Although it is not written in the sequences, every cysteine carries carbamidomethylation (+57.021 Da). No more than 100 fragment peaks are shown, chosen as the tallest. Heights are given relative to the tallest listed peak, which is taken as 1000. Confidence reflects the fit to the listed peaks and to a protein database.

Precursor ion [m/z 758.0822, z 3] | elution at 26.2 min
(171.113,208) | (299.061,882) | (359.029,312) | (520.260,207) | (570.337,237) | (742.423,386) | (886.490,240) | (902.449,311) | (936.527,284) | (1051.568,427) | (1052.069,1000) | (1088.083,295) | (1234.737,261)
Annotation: 570.337 -> y6, 742.423 -> y8 +TA, 902.449 -> y9 +C, 520.260 -> y10(2+) +H, 886.490 -> y17(2+), 1051.568 -> y21(2+), 171.113 -> b2 +VA, 1052.069 -> y21(2+)+i
Peptide call: VASGSVVLRPVPAHCTAAGVPAR (0.90)
Precursor mass error: -1.0 ppm | Bonds covered: 6 of 22 | Species: Caulobacter vibrioides | Observed mass: 2271.225 Da | Order taken from the database: V1-A2, S3-V6, V7-A13, T16-A17, A18-R23

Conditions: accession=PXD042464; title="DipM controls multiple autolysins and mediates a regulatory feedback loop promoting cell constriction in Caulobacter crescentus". The analysed material came from Caulobacter vibrioides. The enzyme used for digestion was trypsin. The mass spectrometer used was Q Exactive Plus, with HCD as the fragmentation method.